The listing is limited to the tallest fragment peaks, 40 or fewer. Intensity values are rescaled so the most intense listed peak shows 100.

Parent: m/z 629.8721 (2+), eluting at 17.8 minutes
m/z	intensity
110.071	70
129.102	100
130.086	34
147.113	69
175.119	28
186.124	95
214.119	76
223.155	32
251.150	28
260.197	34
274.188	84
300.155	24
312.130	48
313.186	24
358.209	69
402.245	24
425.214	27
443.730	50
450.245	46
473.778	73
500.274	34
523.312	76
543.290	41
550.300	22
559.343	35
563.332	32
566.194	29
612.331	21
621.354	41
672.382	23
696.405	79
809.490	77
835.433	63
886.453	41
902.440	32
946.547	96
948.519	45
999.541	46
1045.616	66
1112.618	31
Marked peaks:
- y1, 147.113
- y2, 260.197
- y5, 559.343
- y6, 696.405
- y7, 809.490
- y8, 946.547
- y8^2+, 473.778
- y9, 1045.616
- y9^2+, 523.312
- b2, 214.119
- b3, 313.186
- b4, 450.245
- b5, 563.332
- b8, 886.453
- b8^2+, 443.730
- b9, 999.541
- b9^2+, 500.274
- b10, 1112.618
- y1-H2O, 129.102
- y1-NH3, 130.086
- a2, 186.124
- precursor-NH3^2+, 621.354
- internal-HL-CO, 223.155
- internal-HL, 251.150
- internal-GEL, 300.155
- Imm-H, 110.071
Proposed sequence: NVVHLHGELLK [highly likely, 90%]
Bonds covered: 8 of 10 | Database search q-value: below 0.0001 | Source protein: NAD-dependent protein deacylase (cobB, F0RG17) | Location: 99-109 | Taxon: Cellulophaga lytica | Neutral mass: 1257.730 Da

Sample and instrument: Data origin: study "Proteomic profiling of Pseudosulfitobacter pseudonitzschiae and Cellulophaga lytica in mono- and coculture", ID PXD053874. Organisms in this study: Cellulophaga lytica and Pseudosulfitobacter pseudonitzschiae. Sample conditions: material: cells from agar colonies; medium: RMAR agar (1.2% agar). The protease here was trypsin. How were the spectra acquired? On Orbitrap Exploris 480, using HCD.